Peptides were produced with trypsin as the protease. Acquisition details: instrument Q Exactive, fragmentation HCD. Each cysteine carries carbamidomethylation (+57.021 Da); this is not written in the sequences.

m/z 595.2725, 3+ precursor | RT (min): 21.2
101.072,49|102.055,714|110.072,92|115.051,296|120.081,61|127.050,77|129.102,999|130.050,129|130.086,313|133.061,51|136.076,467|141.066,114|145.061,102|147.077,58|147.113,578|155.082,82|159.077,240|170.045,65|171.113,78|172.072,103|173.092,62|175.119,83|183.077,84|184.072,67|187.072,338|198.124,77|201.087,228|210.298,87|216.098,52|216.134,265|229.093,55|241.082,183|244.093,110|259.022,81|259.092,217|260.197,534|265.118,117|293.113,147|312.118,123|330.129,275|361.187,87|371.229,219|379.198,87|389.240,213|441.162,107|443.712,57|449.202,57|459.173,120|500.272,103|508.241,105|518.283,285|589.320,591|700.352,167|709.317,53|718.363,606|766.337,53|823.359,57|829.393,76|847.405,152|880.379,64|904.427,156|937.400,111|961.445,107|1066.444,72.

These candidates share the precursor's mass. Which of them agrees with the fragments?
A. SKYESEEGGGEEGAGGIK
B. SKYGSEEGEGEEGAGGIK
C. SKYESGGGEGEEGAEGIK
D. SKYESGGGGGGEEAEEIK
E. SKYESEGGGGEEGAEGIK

D, SKYESGGGGGGEEAEEIK.

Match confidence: confident, 99%
Identified fragments:
y1 147.113
y2 260.197
y3 389.240
y4 518.283
y5 589.320
y6 718.363
y7 847.405
y8 904.427
y9 961.445
b2 216.134
b3 379.198
b4 508.241
b7 709.317
b8 766.337
b9 823.359
b10 880.379
b11 937.400
b12 1066.444
y1-H2O 129.102
y1-NH3 130.086
y3-H2O 371.229
y4-H2O 500.272
y6-H2O 700.352
y7-H2O 829.393
y8-H2O++ 443.712
b2-H2O 198.124
b3-H2O 361.187
internal GG 115.051
internal SG-H2O 127.050
internal SG 145.061
internal GE-CO 159.077
internal GGG 172.072
internal EA-CO 173.092
internal EA-H2O 183.077
internal GE 187.072
internal EA 201.087
internal GGGG 229.093
internal EE-H2O 241.082
internal GGE 244.093
internal EE 259.092
internal YE-CO 265.118
internal YE 293.113
internal EEA-H2O 312.118
internal EEA 330.129
internal EEAE 459.173
imm. E 102.055
imm. Y 136.076